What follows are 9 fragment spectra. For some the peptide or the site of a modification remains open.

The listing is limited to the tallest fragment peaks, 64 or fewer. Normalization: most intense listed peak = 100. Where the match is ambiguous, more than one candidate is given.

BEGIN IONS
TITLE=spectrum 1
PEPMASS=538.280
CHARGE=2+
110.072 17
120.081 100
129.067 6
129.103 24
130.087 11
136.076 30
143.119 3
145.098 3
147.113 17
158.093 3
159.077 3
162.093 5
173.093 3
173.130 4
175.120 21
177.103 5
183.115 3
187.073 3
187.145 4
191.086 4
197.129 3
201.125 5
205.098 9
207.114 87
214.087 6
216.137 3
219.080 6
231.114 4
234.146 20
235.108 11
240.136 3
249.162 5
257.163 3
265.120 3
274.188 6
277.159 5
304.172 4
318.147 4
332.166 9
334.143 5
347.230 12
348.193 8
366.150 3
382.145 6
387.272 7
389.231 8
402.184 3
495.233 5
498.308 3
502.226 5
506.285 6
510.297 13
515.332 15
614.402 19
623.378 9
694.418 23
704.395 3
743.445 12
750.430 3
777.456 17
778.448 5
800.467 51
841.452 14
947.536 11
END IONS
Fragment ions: 147.113 (y1+); 234.146 (y2+); 347.230 (y3+); 510.297 (y4+); 623.378 (y5+); 694.418 (y6+); 841.452 (y7+); 235.108 (b2+); 382.145 (b3+); 129.103 (y1-H2O+); 130.087 (y1-NH3+); 216.137 (y2-H2O+); 777.456 (y7-CH4SO+); 318.147 (b3-CH4SO+); 207.114 (a2+); 506.285 (precursor-CH4SO++); 173.130 (int(LS-CO)); 183.115 (int(LS-H2O)); 191.086 (int(M(ox)A-CO)); 201.125 (int(LS)); 219.080 (int(M(ox)A)); 332.166 (int(M(ox)AL)); 348.193 (int(ALY)); 366.150 (int(FM(ox)A)); 495.233 (int(M(ox)ALY)); 120.081 (imm(F)); 136.076 (imm(Y))
Ranked matches:
1. SFM(ox)ALYLSK: 99%

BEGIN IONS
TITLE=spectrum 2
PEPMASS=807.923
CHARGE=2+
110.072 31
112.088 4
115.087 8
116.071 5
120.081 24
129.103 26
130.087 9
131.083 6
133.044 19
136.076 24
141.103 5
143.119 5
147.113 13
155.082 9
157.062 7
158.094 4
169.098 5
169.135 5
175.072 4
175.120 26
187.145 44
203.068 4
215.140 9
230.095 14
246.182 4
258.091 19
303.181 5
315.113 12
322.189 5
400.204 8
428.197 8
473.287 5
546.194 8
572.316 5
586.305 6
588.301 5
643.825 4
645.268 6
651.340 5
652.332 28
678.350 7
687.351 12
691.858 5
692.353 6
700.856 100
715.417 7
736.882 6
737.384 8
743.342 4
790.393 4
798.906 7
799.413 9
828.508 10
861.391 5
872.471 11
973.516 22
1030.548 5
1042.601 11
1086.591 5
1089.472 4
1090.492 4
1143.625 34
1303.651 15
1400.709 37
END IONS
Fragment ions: 175.120 (y1+); 322.189 (y2+); 586.305 (y4+); 687.351 (y5+); 872.471 (y6+); 973.516 (y7+); 1086.591 (y8+); 1143.625 (y9+); 572.316 (y9++); 1303.651 (y10+); 652.332 (y10++); 1400.709 (y11+); 700.856 (y11++); 215.140 (b2+); 158.094 (y1-NH3+); 643.825 (y10-NH3++); 691.858 (y11-H2O++); 588.301 (b10-NH3++); 187.145 (a2+); 799.413 (precursor-NH3++); 230.095 (int(PC(cam)-CO)); 258.091 (int(PC(cam))); 315.113 (int(PC(cam)G)); 428.197 (int(LPC(cam)G)); 112.088 (imm(R-NH3)); 120.081 (imm(F)); 133.044 (imm(C(cam))); 136.076 (imm(Y)); 692.353 (y11-H2O++ iso1)
Ranked matches:
1. TLPC(cam)GLTK(cam)TYTFR: 90%

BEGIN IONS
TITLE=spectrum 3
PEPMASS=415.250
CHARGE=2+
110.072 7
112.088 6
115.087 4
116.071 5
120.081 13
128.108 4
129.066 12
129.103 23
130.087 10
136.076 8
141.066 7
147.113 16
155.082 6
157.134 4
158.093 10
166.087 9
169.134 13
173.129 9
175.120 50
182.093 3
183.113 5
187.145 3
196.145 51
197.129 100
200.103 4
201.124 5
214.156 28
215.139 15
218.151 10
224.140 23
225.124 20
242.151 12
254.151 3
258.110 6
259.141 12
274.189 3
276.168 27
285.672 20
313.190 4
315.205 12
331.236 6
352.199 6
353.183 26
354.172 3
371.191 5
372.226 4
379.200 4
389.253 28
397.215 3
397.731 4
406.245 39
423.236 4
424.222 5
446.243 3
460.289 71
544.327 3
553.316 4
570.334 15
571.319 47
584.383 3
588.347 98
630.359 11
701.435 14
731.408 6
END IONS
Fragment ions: 175.120 (y1+); 276.168 (y2+); 389.253 (y3+); 588.347 (y5+); 701.435 (y6+); 242.151 (b2+); 313.190 (b3+); 158.093 (y1-NH3+); 259.141 (y2-NH3+); 372.226 (y3-NH3+); 570.334 (y5-H2O+); 571.319 (y5-NH3+); 285.672 (y5-H2O++); 224.140 (b2-H2O+); 225.124 (b2-NH3+); 423.236 (b4-H2O+); 424.222 (b4-NH3+); 214.156 (a2+); 406.245 (precursor-H2O++); 187.145 (int(IT-CO)); 197.129 (int(IT-H2O)); 200.103 (int(AQ)); 215.139 (int(IT)); 112.088 (imm(R-NH3))
Ranked matches:
1. QIAQITR: 90%

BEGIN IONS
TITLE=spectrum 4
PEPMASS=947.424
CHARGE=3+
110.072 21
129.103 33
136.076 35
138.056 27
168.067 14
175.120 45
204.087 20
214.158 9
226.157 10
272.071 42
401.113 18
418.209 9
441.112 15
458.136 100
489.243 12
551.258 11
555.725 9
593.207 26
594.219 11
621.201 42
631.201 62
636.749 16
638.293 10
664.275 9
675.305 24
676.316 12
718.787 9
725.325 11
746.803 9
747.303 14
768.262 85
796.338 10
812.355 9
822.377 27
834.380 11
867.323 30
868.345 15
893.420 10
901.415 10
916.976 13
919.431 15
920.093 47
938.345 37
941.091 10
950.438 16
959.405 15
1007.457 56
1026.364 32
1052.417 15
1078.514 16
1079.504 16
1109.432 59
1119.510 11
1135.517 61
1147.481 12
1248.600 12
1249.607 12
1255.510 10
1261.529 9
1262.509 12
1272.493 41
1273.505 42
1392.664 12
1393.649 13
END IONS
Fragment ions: 175.120 (y1+); 418.209 (y4+); 489.243 (y5+); 675.305 (y7+); 822.377 (y8+); 893.420 (y9+); 950.438 (y10+); 1007.457 (y11+); 1135.517 (y13+); 1248.600 (y14+); 1392.664 (y16+); 551.258 (b5+); 638.293 (b6+); 725.325 (b7+); 812.355 (b8+); 959.405 (b9+); 1147.481 (b11+); 1261.529 (b13+); 941.091 (precursor-NH3+++); 136.076 (imm(Y)); 1249.607 (y14+ iso1)
Ranked matches:
1. RGSSYSSSM(ox)STGGGGAGSLGAGGAFGEAAGDR selected as M+2: 99%

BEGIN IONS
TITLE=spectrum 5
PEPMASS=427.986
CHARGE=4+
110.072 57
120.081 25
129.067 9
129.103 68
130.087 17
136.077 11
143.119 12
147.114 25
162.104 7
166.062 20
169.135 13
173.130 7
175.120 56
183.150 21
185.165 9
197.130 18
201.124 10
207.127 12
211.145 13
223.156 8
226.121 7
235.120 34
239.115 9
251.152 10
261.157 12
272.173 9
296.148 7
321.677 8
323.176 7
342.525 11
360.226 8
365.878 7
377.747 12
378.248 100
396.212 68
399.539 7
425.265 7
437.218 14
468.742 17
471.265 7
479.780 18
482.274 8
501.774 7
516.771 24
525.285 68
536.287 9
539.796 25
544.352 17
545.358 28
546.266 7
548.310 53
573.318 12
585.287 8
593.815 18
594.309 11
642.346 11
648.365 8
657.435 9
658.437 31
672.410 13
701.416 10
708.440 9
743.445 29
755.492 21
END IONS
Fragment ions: 175.120 (y1+); 272.173 (y2+); 573.318 (y4+); 701.416 (y5+); 501.774 (y8++); 239.115 (b2+); 594.309 (b5+); 110.072 (imm(H))
Ranked matches:
1. HTLNQIDSVKVW(ox)PR: 40%

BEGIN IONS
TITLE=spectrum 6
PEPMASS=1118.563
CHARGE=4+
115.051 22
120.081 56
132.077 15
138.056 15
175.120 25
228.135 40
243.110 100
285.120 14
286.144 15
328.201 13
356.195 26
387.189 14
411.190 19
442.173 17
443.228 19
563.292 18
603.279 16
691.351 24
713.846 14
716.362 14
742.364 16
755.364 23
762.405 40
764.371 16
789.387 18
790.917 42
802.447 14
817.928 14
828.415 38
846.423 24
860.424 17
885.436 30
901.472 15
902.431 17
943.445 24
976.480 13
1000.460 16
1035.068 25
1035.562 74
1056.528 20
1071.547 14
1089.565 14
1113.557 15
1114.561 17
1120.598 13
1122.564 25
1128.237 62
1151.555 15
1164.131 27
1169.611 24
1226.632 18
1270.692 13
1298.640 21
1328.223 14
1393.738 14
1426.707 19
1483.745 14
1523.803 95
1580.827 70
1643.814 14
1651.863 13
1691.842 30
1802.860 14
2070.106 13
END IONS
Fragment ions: none made
Ranked matches: no peptide assigned

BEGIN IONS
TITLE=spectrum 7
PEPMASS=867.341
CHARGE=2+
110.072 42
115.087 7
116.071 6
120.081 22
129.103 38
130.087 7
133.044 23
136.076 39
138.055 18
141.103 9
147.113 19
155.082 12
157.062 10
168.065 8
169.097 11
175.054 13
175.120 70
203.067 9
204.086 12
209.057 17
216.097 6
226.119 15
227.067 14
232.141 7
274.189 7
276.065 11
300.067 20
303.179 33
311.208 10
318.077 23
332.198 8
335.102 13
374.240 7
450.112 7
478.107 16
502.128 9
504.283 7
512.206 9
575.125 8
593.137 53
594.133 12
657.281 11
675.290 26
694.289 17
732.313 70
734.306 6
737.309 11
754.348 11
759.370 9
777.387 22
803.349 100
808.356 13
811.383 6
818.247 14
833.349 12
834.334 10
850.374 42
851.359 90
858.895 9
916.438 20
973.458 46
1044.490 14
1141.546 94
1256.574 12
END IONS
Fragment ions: 175.120 (y1+); 232.141 (y2+); 303.179 (y3+); 675.290 (y6+); 732.313 (y7+); 803.349 (y8+); 916.438 (y9+); 973.458 (y10+); 1044.490 (y11+); 1141.546 (y12+); 1256.574 (y13+); 318.077 (b2+); 478.107 (b3+); 593.137 (b4+); 818.247 (b7+); 657.281 (y6-H2O+); 300.067 (b2-H2O+); 575.125 (b4-H2O+); 175.054 (a1+); 450.112 (a3+); 141.103 (int(PA-CO)); 155.082 (int(GP)); 169.097 (int(PA)); 226.119 (int(PAG)); 276.065 (int(DC(cam))); 133.044 (imm(C(cam)))
Ranked matches:
1. (ac)-C(cam)DC(cam)DPAGIAGPC(cam)DAGR: 85%

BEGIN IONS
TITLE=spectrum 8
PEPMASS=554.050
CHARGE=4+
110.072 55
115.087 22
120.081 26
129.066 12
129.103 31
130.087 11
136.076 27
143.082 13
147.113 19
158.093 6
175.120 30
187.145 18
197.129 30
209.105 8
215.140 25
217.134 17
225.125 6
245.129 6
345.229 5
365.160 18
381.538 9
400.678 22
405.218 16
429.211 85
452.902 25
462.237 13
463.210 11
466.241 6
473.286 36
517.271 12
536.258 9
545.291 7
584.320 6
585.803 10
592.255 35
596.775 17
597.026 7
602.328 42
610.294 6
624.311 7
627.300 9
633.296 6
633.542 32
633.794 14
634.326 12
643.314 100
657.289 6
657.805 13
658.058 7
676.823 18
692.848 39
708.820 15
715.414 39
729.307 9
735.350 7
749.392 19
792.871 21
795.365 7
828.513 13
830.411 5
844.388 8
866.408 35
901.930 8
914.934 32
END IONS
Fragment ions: 175.120 (y1+); 345.229 (y3+); 473.286 (y5+); 602.328 (y6+); 715.414 (y7+); 517.271 (b10++); 585.803 (b11++); 643.314 (b12++); 429.211 (b12+++); 692.848 (b13++); 462.237 (b13+++); 749.392 (b14++); 158.093 (y1-NH3+); 584.320 (y6-H2O+); 129.066 (int(GA)); 209.105 (int(AH)); 110.072 (imm(H))
Ranked matches:
1. VDRGGRHPSAHDVILEGAGLR selected as M+1: 90%

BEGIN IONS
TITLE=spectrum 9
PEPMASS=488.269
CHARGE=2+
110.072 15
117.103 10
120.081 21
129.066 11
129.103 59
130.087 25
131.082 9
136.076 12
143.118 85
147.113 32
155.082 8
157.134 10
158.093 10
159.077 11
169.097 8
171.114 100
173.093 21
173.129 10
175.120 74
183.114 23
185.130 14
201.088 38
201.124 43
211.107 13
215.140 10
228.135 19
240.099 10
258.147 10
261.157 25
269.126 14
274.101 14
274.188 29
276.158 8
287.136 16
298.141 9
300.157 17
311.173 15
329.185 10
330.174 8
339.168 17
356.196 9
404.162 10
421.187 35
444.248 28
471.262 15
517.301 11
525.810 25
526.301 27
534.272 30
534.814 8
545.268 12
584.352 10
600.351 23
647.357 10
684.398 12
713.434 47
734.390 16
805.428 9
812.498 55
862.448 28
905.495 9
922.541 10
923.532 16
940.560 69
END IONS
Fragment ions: 147.113 (y1+); 261.157 (y2+); 421.187 (y3+); 534.272 (y4+); 647.357 (y5+); 734.390 (y6+); 805.428 (y7+); 862.448 (y8+); 171.114 (b2+); 329.185 (b4+); 129.103 (y1-H2O+); 130.087 (y1-NH3+); 404.162 (y3-NH3+); 311.173 (b4-H2O+); 143.118 (a2+)
Ranked matches:
1. LGASIIC(cam)NK: 99%

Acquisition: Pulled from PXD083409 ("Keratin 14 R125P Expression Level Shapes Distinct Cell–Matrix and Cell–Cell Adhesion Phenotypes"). Sample from Homo sapiens. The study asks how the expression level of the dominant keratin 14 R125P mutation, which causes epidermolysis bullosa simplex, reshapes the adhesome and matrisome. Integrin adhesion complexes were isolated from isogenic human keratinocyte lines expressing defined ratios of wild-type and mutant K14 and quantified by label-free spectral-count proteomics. Protein cleavage by trypsin. Data were collected on Q Exactive HF.